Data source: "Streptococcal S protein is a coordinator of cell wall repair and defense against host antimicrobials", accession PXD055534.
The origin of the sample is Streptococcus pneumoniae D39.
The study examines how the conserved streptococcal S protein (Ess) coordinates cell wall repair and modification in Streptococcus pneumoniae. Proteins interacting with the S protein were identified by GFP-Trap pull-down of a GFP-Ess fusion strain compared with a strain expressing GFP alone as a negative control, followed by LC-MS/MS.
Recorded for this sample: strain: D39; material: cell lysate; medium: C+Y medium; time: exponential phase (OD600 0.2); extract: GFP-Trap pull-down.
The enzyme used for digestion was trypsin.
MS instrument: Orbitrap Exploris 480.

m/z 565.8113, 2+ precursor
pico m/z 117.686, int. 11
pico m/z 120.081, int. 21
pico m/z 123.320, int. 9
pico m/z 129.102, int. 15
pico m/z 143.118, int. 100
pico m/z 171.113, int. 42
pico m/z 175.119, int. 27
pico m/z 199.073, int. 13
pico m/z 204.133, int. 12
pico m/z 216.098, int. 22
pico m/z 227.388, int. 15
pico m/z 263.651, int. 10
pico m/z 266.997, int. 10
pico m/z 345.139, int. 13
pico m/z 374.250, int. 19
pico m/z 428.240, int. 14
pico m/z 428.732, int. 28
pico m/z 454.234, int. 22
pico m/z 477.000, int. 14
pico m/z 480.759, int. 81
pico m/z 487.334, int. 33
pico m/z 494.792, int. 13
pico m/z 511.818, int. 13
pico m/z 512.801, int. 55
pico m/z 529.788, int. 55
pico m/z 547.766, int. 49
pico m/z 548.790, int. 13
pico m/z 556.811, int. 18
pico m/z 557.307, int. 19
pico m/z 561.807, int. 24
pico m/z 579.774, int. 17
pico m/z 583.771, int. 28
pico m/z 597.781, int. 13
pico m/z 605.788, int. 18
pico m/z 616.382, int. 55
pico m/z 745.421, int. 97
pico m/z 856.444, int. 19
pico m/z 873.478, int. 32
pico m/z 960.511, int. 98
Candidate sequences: {"GLSQEELAKR": 0.99}
Mods: none; Elemental formula: C47H83N15O17; Calculated mass: 1129.6091 Da; Cleavages seen: 7 of 9; Protein: Large ribosomal subunit protein uL29 (rpmC, Q04MM8); Position in protein: 15-24; Precursor neutral mass: 1129.608 Da; Residues the ladder does not order: G1-L2, A8-K9
Matched peaks: 175.12 [y1], 374.25 [y3], 487.33 [y4], 616.38 [y5], 745.42 [y6], 873.48 [y7], 960.51 [y8], 480.76 [y8++], 171.11 [b2], 856.44 [y7-NH3], 428.24 [y7-H2O++], 428.73 [y7-NH3++], 143.12 [a2], 556.81 [prec-H2O++], 216.10 [SQ internal], 345.14 [SQE internal]